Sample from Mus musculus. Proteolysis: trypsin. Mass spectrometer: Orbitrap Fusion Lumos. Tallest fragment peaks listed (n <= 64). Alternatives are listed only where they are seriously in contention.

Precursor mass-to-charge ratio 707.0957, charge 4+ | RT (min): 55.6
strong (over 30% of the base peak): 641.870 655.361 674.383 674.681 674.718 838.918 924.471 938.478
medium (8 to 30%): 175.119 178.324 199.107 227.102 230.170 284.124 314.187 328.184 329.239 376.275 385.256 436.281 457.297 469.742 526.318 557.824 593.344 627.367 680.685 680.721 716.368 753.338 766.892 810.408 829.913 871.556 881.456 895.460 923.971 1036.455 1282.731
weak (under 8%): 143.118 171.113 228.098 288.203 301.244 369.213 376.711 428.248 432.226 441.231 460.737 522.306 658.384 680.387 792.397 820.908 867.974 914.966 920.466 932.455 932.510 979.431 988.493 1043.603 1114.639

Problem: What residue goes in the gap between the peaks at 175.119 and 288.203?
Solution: That is a gap of 113.084, so it matches leucine or isoleucine (L/I) (residue mass 113.084).

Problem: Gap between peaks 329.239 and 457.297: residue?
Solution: gap=128.058; residue=glutamine (Q); residue mass=128.059

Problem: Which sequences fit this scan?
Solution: (tmt)-VQS(ph)EPEGLGSTC(mmts)PAAGDK(tmt)EPLR - confident

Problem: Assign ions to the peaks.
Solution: 143.118: internal GL-CO | 171.113: internal GL | 175.119: y1 | 199.107: internal EP-CO | 227.102: internal EP | 230.170: cleaved tag | 284.124: internal PEG | 288.203: y2 | 301.244: a1 | 329.239: b1 | 385.256: y3 | 428.248: y10^3 | 436.281: y5^2 | 457.297: b2 | 522.306: y7^2 | 526.318: b3-H3PO4 | 557.824: y8^2 | 593.344: y9^2 | 641.870: y10^2 | 655.361: b4-H3PO4 | 716.368: y11^2 | 753.338: b4 | 766.892: y12^2 | 810.408: y13^2 | 829.913: y14-H2O^2 | 838.918: y14^2 | 871.556: y5 | 881.456: b6-H3PO4 | 895.460: y15^2 | 914.966: y16-H2O^2 | 923.971: y16^2 | 924.471: y16^2+i | 938.478: b7-H3PO4 | 979.431: b6 | 988.493: y17^2 | 1036.455: b7 | 1043.603: y7 | 1114.639: y8 | 1282.731: y10

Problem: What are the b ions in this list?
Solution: b1, b2, b4, b6 and b7.

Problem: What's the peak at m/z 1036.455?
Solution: m/z 1036.455 represents b7, namely the first 7 residues (VQSEPEG), charge 1+.

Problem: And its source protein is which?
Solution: Paxillin (Pxn, A0A1D5RMM8), residues 474 to 495.